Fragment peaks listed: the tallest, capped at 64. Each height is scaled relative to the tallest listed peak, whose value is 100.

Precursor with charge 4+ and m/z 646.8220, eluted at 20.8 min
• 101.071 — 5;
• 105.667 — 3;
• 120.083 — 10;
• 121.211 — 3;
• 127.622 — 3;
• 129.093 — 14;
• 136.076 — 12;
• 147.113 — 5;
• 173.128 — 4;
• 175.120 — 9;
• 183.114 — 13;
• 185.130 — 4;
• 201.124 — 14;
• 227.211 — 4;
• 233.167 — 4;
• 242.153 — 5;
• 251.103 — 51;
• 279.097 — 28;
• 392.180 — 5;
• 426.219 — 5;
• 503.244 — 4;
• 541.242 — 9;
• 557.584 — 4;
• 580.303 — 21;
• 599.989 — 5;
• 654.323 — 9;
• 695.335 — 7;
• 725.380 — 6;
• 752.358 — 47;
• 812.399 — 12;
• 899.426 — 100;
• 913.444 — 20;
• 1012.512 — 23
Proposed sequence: EVNGDQIDADKLATTVTSALDNHR isolated at M+1, about even, 60%; alternatively EVN[Deamidated]GDQIDADKLATTVTSALDNHR, less likely, 25%
Protein's organism: Lacticaseibacillus casei
Assignments, taking the likeliest candidate: imm. Q (101.071), y_1+ (175.120), a_2+ (201.124), y_3+ (426.219), y_4+ (541.242), y_5+ (654.323), y_6+ (725.380), y_7+ (812.399), y_8+ (913.444), y_9+ (1012.512)

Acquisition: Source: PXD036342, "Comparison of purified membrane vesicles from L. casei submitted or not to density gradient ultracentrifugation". The analysed material came from Lacticaseibacillus casei BL23. Experimental condition: strain: BL23; genome: NC_010999; material: membrane vesicles from culture supernatant; medium: MRS; time: 24 h growth; extract: vesicles by ultracentrifugation only; fraction: intense gel band 1. The proteins had been digested by trypsin. The instrument in this experiment was Orbitrap Exploris 480.